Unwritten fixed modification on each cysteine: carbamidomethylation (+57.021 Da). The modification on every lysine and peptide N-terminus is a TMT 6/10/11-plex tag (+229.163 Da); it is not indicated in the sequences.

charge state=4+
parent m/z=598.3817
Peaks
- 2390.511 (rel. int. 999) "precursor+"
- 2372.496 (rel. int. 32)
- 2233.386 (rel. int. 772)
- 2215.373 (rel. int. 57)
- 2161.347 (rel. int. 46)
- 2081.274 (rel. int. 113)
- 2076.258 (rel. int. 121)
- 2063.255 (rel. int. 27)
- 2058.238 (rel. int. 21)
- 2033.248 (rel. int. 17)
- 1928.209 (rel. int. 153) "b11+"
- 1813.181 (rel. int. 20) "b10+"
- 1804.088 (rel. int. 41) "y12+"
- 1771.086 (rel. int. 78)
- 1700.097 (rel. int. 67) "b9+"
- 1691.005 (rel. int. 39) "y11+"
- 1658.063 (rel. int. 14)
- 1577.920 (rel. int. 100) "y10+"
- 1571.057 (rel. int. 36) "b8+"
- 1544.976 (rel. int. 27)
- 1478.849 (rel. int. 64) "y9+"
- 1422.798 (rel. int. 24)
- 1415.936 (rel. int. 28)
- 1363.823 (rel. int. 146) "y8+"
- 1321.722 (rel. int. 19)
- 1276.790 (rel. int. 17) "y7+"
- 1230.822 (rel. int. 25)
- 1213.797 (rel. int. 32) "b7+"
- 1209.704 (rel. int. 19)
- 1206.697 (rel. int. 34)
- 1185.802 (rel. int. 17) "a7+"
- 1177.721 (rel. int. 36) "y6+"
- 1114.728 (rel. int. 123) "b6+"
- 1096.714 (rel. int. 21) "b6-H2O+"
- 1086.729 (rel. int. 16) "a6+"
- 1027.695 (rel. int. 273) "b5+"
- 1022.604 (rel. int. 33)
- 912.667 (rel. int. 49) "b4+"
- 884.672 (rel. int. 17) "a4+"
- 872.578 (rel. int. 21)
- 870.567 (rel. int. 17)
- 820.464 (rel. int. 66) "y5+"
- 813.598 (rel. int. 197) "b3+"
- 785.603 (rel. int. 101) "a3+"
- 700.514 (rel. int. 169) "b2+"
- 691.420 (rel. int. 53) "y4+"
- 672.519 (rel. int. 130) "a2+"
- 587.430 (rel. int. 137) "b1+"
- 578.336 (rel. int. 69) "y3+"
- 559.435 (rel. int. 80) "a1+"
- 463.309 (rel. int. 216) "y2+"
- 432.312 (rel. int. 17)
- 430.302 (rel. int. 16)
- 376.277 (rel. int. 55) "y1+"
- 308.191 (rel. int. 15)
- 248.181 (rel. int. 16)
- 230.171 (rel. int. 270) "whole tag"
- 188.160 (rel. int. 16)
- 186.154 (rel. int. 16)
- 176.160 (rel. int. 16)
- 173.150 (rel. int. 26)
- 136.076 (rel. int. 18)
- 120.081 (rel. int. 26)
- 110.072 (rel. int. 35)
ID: KLIVDSVKELDSK - 99%
PTMs: only the fixed ones | Explained intensity: 68% | Bonds covered: 12 of 12 | Organism: Homo sapiens | Stretches of unproven order: none

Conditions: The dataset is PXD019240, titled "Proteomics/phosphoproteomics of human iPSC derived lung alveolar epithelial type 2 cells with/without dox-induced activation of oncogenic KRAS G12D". The sample under study is from Homo sapiens. Conditions of this sample: strain: iPSC line with NKX2-1 GFP and SFTPC tdTomato reporters; material: iPSC-derived alveolar epithelial type 2 cells; genotype: doxycycline-inducible KRAS G12D in AAVS1; extract: whole proteome; tmt mix: doxycycline vs vehicle. The protease used was trypsin. For these measurements the instrument was Q Exactive HF-X. The peak lists were processed by MaxQuant, which moves fragments of known charge to their 1+ m/z.